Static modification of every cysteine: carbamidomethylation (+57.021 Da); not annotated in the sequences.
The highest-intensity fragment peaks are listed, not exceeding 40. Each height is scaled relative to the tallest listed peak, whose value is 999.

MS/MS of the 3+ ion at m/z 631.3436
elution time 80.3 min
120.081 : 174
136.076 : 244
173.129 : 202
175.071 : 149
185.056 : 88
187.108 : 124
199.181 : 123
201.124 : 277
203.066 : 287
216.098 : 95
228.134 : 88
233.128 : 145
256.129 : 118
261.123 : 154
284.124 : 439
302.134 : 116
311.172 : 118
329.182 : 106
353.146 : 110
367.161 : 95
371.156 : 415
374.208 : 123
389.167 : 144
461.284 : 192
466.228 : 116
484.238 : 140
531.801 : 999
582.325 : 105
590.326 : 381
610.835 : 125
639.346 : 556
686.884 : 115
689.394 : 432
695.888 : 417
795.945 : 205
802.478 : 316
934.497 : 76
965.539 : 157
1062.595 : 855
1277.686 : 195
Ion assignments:
461.284	y4
590.326	y5 +E
689.394	y6 +V
802.478	y7 +L
965.539	y8 +Y
1062.595	y9 +P
531.801	y9²⁺
582.325	y10²⁺ +T
610.835	y11²⁺ +G
1277.686	y12 +G
639.346	y12²⁺
695.888	y13²⁺ +L
795.945	y15²⁺ +SL
203.066	b2 +DS
302.134	b3 +V
389.167	b4 +S
686.884	y13-H2O²⁺
185.056	b2-H2O
284.124	b3-H2O
371.156	b4-H2O
484.238	b5-H2O
175.071	a2
173.129	internal-SL-CO
187.108	internal-SV
201.124	internal-SL
216.098	internal-GGT
228.134	internal-LGG
233.128	internal-PY-CO
256.129	internal-GTP
261.123	internal-PY
329.182	internal-LGGT
374.208	internal-PYL
136.076	Imm-Y
Best match: DSVSLLGGTPYLVETGRK
Estimated confidence: near certain, 99%
Mods: none
Molecular formula: C83H138N22O28
Precursor mass error: +2.0 ppm
Explained intensity: 91%
Protein: Peroxidase (AXG93_4510s1230, A0A176WDZ9)
Neutral mass: 1891.009 Da

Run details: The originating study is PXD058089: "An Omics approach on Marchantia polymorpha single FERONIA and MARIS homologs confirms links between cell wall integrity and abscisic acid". The sample was sourced from Marchantia polymorpha. Experimental condition: run type: fraction series; material: thallus with rhizoids; pooled conditions: Tak-1, Tak-2, Mpfer-1, Mpmri-1; extract: strong cation exchange fractionation; fraction: SCX fraction 8. Protease: trypsin. Measured on Q Exactive Plus (HCD).